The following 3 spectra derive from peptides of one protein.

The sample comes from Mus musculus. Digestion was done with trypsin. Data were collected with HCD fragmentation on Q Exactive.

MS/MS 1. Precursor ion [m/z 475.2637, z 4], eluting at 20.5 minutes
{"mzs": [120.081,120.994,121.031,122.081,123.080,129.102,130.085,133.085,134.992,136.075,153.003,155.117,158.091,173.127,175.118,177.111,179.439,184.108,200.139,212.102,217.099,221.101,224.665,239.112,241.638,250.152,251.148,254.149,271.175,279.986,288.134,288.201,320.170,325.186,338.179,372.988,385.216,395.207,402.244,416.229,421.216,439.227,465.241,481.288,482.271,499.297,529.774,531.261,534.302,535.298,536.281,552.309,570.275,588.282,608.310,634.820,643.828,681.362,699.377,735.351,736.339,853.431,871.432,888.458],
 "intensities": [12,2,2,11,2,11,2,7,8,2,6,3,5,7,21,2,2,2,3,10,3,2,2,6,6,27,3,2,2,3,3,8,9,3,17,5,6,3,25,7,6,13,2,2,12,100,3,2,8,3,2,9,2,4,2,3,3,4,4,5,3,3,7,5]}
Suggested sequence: SLHTLFGDKLCAIPNLR - almost certain
Assigned peaks:
120.08 → imm. F
158.09 → y1-NH3
173.13 → a2
175.12 → y1
184.11 → internal PN-CO
212.10 → internal PN
217.10 → internal LC
221.10 → internal HT-H2O
239.11 → internal HT
241.64 → y4-NH3++
250.15 → y4++
251.15 → internal LH
271.18 → y2-NH3
288.13 → internal LCA
288.20 → y2
320.17 → b3-H2O
325.19 → internal IPN
338.18 → b3
385.22 → y3-NH3
402.24 → y3
416.23 → internal KLCA
421.22 → b4-H2O
439.23 → b4
481.29 → y4-H2O
482.27 → y4-NH3
499.30 → y4
534.30 → b5-H2O
552.31 → b5
608.31 → b11++
634.82 → b12-H2O++
643.83 → b12++
681.36 → b6-H2O
699.38 → b6
871.43 → b8

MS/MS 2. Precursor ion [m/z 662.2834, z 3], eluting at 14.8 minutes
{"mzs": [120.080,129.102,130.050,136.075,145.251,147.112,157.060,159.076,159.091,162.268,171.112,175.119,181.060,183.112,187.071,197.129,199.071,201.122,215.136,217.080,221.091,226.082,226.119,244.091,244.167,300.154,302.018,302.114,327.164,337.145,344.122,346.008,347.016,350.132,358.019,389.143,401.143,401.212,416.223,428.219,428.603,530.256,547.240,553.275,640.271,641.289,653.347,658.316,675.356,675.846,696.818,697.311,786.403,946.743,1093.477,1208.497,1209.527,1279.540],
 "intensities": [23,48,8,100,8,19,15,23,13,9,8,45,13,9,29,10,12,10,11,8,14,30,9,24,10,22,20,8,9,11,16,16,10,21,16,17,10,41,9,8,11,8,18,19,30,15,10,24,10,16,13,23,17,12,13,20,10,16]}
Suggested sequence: ENYGELADCCTKQEPER - almost certain
Assigned peaks:
136.08 → imm. Y
159.08 → internal GE-CO
175.12 → y1
187.07 → internal GE
221.09 → internal YG
226.08 → b2-H2O
244.09 → b2
300.15 → internal GEL
350.13 → internal YGE
389.14 → b3-H2O
401.21 → y3
530.26 → y4
547.24 → y9++
640.27 → y11++
641.29 → y5-NH3
658.32 → y5
696.82 → y12++
786.40 → y6
1093.48 → y9
1208.50 → y10
1279.54 → y11

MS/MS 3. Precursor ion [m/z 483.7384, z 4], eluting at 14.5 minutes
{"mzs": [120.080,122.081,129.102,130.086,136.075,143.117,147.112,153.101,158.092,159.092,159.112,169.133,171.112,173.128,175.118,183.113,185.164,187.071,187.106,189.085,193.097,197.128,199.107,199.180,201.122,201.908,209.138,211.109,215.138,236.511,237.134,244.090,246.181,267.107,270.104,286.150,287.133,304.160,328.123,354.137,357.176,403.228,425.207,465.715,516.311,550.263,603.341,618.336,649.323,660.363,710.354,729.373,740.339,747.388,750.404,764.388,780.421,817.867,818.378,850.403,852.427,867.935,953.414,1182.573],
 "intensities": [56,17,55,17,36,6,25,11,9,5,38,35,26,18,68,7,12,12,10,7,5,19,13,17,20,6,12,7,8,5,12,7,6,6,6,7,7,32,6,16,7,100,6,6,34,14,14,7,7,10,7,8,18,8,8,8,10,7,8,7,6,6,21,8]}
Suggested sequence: TPVSEHVTKCCSGSLVER - almost certain
Assigned peaks:
158.09 → y1-NH3
171.11 → a2
175.12 → y1
199.11 → b2
286.15 → y2-H2O
287.13 → y2-NH3
304.16 → y2
354.14 → internal SEH
403.23 → y3
516.31 → y4
603.34 → y5
649.32 → internal PVSEHV
660.36 → y6
747.39 → y7
850.40 → y8
953.41 → y9

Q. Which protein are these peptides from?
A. Albumin (Alb, P07724).

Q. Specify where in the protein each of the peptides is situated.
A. SLHTLFGDKLCAIPNLR (89-105), ENYGELADCCTKQEPER (106-122), TPVSEHVTKCCSGSLVER (491-508).

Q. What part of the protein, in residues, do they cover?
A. covered=52; length=608 residues; coverage=9%